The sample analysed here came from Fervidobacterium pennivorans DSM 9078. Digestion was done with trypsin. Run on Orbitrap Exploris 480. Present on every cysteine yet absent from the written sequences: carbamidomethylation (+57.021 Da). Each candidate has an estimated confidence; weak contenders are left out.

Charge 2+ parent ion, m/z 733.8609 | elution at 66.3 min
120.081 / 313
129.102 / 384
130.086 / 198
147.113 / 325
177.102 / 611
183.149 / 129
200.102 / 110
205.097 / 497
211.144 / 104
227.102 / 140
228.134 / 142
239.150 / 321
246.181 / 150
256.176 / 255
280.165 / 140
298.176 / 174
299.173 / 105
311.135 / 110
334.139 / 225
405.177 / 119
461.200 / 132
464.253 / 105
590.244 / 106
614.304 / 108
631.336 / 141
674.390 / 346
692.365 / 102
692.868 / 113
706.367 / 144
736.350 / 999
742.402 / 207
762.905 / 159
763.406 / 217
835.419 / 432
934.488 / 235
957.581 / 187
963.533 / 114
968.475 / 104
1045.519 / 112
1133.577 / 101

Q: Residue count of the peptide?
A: 13 amino acid residues.

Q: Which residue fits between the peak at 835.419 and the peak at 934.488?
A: Gap of 99.069 observed, consistent with residue mass 99.068 for valine (V).

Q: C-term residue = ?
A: Lysine, written K.

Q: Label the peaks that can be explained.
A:
147.113 y1
736.350 y6
835.419 y7
934.488 y8
1133.577 y10
205.097 b2
334.139 b3
405.177 b4
129.102 y1-H2O
130.086 y1-NH3
177.102 a2
200.102 internal-AQ
228.134 internal-QV
299.173 internal-AQV
461.200 internal-PSFE
590.244 internal-PSFEE
120.081 imm. F

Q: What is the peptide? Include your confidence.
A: GFEAQVVPSFEEK [99%]

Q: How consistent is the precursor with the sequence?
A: Theoretical m/z 733.8617; mass error -1.1 ppm.